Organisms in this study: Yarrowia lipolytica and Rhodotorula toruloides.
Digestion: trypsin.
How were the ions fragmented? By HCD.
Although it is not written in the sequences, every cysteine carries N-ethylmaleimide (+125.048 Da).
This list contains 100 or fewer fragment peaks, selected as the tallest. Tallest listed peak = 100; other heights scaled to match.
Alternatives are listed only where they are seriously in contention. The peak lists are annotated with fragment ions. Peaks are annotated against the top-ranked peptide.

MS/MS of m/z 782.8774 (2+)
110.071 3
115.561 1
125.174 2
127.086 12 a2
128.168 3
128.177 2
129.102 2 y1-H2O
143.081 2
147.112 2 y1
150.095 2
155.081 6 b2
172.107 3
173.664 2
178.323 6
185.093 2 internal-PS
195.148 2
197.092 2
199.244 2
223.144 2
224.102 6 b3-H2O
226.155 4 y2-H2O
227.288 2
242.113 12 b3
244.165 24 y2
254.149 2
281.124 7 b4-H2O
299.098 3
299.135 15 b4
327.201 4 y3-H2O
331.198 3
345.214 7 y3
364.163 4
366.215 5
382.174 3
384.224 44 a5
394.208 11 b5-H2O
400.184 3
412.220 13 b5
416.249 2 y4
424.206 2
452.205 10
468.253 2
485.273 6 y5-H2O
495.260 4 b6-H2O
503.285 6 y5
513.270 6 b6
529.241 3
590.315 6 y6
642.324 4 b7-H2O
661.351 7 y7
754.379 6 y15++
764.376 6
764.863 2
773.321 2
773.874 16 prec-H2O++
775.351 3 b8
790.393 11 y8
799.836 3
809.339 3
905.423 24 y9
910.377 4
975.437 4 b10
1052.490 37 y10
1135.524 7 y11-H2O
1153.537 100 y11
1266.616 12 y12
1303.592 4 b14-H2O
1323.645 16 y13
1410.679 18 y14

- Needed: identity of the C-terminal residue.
  That is lysine (K).

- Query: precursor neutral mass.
  1563.740 Da, i.e. (m/z − 1.00728) × 2.

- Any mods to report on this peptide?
  The answer is no.

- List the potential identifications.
  GPSGITFDEASSATPK - 0.99